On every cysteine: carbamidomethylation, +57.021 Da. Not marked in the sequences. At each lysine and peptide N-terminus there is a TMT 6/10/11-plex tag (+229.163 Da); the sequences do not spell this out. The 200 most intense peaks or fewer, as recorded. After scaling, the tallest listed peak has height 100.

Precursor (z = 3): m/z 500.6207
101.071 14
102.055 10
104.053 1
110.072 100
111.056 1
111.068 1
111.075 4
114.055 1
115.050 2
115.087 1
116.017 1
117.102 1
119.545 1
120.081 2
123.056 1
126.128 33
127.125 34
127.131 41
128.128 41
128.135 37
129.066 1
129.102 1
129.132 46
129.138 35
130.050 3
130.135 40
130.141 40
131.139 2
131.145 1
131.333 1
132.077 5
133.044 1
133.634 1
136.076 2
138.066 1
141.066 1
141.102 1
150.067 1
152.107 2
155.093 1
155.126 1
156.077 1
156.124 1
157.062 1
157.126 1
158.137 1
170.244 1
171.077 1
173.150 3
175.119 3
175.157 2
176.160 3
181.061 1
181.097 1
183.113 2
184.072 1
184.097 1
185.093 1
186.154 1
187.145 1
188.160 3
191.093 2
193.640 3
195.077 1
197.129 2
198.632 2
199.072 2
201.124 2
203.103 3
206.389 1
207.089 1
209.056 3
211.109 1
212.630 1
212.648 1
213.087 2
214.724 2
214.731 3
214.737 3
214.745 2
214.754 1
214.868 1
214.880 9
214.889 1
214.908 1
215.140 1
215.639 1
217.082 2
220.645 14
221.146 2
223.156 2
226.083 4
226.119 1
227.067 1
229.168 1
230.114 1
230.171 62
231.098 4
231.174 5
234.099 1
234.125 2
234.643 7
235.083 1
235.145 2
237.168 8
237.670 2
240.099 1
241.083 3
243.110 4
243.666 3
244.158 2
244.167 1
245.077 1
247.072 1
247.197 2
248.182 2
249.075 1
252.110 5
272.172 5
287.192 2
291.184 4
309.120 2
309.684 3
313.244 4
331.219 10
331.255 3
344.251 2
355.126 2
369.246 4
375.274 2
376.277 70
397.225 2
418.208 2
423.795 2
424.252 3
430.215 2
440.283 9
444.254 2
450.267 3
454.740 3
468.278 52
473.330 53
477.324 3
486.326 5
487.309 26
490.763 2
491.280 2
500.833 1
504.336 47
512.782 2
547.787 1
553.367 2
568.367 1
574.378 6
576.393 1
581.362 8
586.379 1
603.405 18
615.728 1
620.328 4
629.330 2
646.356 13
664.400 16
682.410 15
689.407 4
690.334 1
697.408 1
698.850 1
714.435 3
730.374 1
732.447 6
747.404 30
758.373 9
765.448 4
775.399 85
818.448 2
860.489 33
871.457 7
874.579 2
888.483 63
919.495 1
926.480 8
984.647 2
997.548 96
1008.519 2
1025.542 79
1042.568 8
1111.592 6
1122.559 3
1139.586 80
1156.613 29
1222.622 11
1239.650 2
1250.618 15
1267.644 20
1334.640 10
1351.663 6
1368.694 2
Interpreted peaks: Imm-E = 102.055, Imm-H = 110.072, Imm-H M+1 = 111.075, reporter ion = 126.128, reporter ion = 127.125, reporter ion = 127.131, reporter ion = 128.128, reporter ion = 128.135, reporter ion = 129.132, reporter ion = 129.138, reporter ion = 130.135, reporter ion = 130.141, reporter ion = 131.139, reporter ion = 131.145, intact tag = 230.171, intact tag M+1 = 231.174, b2²⁺ = 234.643, b2²⁺ M+1 = 235.145, y2²⁺ = 237.168, y2²⁺ M+1 = 237.670, b3²⁺ = 291.184, b1 = 331.219, y1 = 376.277, b5-H2O²⁺ = 397.225, a2 = 440.283, b2-H2O = 450.267, b6-H2O²⁺ = 454.740, b2 = 468.278, y2 = 473.330, a3 = 553.367, y3 = 574.378, b3 = 581.362, b4-H2O = 664.400, b4 = 682.410, y4 = 689.407, y5 = 818.448, y6 = 919.495, b6 = 926.480
Suggested sequence: THLTEDTPK
Estimated confidence: 99%
Molecular formula: C60[13C]8H112N14[15N]2O21
Theoretical neutral mass: 1498.8397 Da
Precursor error: +0.4 ppm
Matched intensity: 46%
Bonds covered: 8 of 8
Protein match: Sterol-4-alpha-carboxylate 3-dehydrogenase, decarboxylating (NSDHL, Q15738)
Protein's organism: Homo sapiens
Neutral mass: 1498.840 Da

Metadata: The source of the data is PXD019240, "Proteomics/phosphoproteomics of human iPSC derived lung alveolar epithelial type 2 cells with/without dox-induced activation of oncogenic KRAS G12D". The biological material was derived from Homo sapiens. Experimental condition: strain: iPSC line with NKX2-1 GFP and SFTPC tdTomato reporters; material: iPSC-derived alveolar epithelial type 2 cells; genotype: doxycycline-inducible KRAS G12D in AAVS1; extract: whole proteome; tmt mix: doxycycline vs vehicle. The digest was prepared with trypsin. Analysis was carried out on Q Exactive HF-X. These are deconvoluted peaks, so an ion of higher charge, the precursor included, can appear at its 1+ m/z.